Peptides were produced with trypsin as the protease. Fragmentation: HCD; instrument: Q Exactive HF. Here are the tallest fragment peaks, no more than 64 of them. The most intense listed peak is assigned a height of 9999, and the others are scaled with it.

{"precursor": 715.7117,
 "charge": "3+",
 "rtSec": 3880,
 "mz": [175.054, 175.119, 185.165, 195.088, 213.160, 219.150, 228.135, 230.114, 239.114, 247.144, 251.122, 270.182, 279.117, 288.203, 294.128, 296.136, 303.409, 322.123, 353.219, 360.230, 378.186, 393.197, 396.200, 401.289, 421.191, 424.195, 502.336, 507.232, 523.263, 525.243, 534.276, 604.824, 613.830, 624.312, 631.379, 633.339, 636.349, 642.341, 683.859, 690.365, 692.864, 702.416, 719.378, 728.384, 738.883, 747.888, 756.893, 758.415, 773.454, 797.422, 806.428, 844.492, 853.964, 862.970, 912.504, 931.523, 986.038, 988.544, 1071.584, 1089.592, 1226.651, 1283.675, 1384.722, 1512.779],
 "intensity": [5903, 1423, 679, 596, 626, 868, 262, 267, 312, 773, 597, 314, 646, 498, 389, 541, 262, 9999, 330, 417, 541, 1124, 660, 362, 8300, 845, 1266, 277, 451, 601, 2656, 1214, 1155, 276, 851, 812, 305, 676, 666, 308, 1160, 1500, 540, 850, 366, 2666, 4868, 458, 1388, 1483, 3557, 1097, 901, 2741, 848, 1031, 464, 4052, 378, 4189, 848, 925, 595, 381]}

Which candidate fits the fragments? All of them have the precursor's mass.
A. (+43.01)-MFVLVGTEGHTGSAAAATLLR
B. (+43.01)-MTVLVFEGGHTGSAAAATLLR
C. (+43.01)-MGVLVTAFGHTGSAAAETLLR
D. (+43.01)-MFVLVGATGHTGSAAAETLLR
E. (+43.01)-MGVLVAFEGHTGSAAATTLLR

Candidate D.

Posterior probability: 0.90
Peak labels: b1 175.054, y1 175.119, internal VL-CO 185.165, internal GH 195.088, internal VL 213.160, internal FV-CO 219.150, internal VGA 228.135, internal GAT 230.114, internal HT 239.114, internal FV 247.144, internal LVG 270.182, y2 288.203, a2 294.128, internal TGH 296.136, b2 322.123, internal FVL 360.230, a3 393.197, y3 401.289, b3 421.191, y4 502.336, b4 534.276, y12-H2O^2 604.824, y12^2 613.830, y5 631.379, b5 633.339, y13^2 642.341, y14-H2O^2 683.859, b6 690.365, y14^2 692.864, y6 702.416, y15-H2O^2 719.378, y15^2 728.384, y16-H2O^2 747.888, y16^2 756.893, y7 773.454, y17-H2O^2 797.422, y17^2 806.428, y8 844.492, y18-H2O^2 853.964, y18^2 862.970, y19^2 912.504, y9 931.523, y20^2 986.038, y10 988.544, y11-H2O 1071.584, y11 1089.592, y12 1226.651, y13 1283.675, y14 1384.722, y16 1512.779